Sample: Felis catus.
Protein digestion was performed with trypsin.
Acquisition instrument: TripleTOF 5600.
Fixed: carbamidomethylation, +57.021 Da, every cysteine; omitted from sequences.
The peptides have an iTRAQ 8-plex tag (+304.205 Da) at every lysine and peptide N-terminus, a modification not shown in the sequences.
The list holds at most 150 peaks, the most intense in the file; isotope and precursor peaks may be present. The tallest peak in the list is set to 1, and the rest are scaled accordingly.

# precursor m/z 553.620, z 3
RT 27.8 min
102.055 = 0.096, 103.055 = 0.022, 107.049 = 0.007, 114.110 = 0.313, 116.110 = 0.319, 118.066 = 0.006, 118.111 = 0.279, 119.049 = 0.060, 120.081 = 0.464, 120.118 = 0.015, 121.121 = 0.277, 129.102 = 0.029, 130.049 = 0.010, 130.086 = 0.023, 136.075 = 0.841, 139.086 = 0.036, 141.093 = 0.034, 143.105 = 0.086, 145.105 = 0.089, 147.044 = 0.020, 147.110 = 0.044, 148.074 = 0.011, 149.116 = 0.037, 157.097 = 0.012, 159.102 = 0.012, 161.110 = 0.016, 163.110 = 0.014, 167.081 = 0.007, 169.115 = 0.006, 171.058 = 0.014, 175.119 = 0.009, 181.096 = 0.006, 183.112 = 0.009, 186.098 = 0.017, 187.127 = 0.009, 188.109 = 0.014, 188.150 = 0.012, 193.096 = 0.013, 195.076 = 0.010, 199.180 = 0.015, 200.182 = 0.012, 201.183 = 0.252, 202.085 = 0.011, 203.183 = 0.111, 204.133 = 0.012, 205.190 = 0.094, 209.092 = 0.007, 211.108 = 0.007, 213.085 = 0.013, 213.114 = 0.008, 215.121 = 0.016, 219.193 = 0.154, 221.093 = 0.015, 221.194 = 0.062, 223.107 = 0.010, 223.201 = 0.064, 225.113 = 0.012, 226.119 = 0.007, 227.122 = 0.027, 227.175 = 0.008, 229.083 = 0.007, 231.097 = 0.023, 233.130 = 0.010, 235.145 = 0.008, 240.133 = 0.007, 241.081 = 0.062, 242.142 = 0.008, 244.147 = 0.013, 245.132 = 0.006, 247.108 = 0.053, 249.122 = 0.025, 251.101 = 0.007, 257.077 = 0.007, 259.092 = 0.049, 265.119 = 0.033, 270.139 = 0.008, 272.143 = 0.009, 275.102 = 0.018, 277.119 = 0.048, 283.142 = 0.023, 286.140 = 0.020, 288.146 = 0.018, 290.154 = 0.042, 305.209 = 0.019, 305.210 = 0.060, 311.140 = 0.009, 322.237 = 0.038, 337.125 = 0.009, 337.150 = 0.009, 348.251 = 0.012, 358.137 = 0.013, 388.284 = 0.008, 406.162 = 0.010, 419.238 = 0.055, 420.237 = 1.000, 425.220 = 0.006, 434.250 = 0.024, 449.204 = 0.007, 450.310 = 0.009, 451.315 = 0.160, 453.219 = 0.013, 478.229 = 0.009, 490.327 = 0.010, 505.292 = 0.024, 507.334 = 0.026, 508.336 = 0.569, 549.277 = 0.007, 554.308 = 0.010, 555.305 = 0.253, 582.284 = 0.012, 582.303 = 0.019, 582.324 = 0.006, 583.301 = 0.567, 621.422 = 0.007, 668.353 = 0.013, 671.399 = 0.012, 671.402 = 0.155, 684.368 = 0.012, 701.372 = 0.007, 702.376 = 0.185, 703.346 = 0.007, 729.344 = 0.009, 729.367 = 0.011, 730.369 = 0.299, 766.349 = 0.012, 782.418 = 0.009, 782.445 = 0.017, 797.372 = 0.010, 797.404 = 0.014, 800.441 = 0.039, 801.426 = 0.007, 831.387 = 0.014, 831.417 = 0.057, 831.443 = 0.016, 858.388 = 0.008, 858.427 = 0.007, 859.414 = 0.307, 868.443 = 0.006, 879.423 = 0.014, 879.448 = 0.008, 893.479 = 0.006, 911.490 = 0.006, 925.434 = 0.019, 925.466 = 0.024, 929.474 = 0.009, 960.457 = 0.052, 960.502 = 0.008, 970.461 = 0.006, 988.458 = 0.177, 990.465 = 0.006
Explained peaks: 451.315 [y(1)]; 508.336 [y(2)]; 671.402 [y(3)]; 800.441 [y(4)]; 929.474 [y(5)]; 420.237 [b(1)]; 583.301 [b(2)]; 730.369 [b(3)]; 859.414 [b(4)]; 988.458 [b(5)]; 490.327 [y(2)-H2O]; 782.445 [y(4)-H2O]; 555.305 [a(2)]; 702.376 [a(3)]; 831.417 [a(4)]; 960.457 [a(5)]; 193.096 [int YG-CO]; 221.093 [int YG]; 231.097 [int EE-CO]; 241.081 [int EE-H2O]; 249.122 [int FE-CO]; 259.092 [int EE]; 277.119 [int FE]; 283.142 [int YF-CO]; 311.140 [int YF]; 406.162 [int FEE]; 102.055 [imm E]; 136.075 [imm Y]; 305.210 [cleaved tag]; 114.110 [reporter]; 116.110 [reporter]; 118.111 [reporter]; 120.118 [reporter]; 121.121 [reporter]
Putative peptide: DYFEEYGK (0.99)
Theoretical neutral mass: 1657.8449 Da; Explained intensity: 68%; Protein: Heterogeneous nuclear ribonucleoproteins A2/B1 (HNRNPA2B1, A0ABI7XMH4); Species: Felis catus